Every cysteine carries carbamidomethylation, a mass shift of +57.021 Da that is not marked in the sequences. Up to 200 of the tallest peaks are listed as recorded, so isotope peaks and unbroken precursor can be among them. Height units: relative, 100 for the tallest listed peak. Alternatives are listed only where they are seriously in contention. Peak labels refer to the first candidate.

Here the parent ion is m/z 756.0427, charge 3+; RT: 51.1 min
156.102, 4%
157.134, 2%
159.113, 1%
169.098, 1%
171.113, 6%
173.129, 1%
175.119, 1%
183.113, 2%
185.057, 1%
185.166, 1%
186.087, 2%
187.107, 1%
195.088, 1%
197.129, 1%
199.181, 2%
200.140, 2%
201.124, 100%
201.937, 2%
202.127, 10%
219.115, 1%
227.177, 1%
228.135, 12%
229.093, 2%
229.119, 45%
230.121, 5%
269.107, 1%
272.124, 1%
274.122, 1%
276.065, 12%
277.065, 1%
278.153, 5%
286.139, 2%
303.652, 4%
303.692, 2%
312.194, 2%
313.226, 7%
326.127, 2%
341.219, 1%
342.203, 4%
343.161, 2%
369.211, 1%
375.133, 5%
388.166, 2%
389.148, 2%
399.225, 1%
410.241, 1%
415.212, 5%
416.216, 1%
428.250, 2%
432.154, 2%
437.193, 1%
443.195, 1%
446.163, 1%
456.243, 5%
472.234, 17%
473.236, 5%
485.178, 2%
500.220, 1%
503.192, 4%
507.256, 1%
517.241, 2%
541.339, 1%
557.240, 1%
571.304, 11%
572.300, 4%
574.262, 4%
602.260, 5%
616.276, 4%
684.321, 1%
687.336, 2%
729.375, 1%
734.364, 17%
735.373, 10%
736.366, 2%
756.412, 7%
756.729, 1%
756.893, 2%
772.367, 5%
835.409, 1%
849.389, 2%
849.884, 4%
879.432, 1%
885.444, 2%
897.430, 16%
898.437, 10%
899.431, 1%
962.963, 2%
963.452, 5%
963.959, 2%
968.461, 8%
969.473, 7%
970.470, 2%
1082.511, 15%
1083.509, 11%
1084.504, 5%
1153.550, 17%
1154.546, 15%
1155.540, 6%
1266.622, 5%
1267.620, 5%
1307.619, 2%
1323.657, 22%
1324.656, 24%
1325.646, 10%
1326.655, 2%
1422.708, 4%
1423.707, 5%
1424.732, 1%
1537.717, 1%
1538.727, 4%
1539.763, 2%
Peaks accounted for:
| m/z | ion |
|---|---|
| 278.153 | y2 |
| 415.212 | y3 |
| 472.234 | y4 |
| 571.304 | y5 |
| 734.364 | y6 |
| 897.430 | y7 |
| 968.461 | y8 |
| 1082.511 | y9 |
| 1153.550 | y10 |
| 1266.622 | y11 |
| 1323.657 | y12 |
| 1422.708 | y13 |
| 849.389 | y15++ |
| 962.963 | y18++ |
| 229.119 | b2 |
| 342.203 | b3 |
| 399.225 | b4 |
| 456.243 | b5 |
| 201.124 | a2 |
| 428.250 | a5 |
| 171.113 | internal LG |
| 186.087 | internal AN |
| 195.088 | internal GH |
| 199.181 | internal IL-CO |
| 227.177 | internal IL |
| 228.135 | internal LGG |
| 269.107 | internal HM |
| 272.124 | internal DVG |
| 274.122 | internal IC |
| 276.065 | internal CD |
| 326.127 | internal GHM |
| 341.219 | internal ILGG |
| 375.133 | internal CDV |
| 388.166 | internal GGIC |
| 389.148 | internal ICD |
| 432.154 | internal CDVG |
| 202.127 | a2 isotope |
| 230.121 | b2 isotope |
| 416.216 | y3 isotope |
| 473.236 | y4 isotope |
| 735.373 | y6 isotope |
| 898.437 | y7 isotope |
| 1083.509 | y9 isotope |
| 1084.504 | y9 2nd isotope |
| 1154.546 | y10 isotope |
| 1155.540 | y10 2nd isotope |
| 1267.620 | y11 isotope |
| 1324.656 | y12 isotope |
| 1423.707 | y13 isotope |
First choice: DILGGICDVGLANAYYVGHMK
Chance of being right: 0.99
Modifications: only the fixed ones; Calculated monoisotopic mass: 2265.0922 Da; Precursor error: +6.2 ppm; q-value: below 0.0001; Order taken from the database: D1-I2, C7-D8, M20-K21

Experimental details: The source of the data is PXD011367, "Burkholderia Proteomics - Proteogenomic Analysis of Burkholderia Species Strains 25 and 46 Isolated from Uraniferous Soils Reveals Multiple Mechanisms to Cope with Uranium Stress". Organism of origin: Burkholderia sp. H5.7(2011). Proteins were proteolysed with trypsin. Tandem mass spectra were obtained on Q Exactive.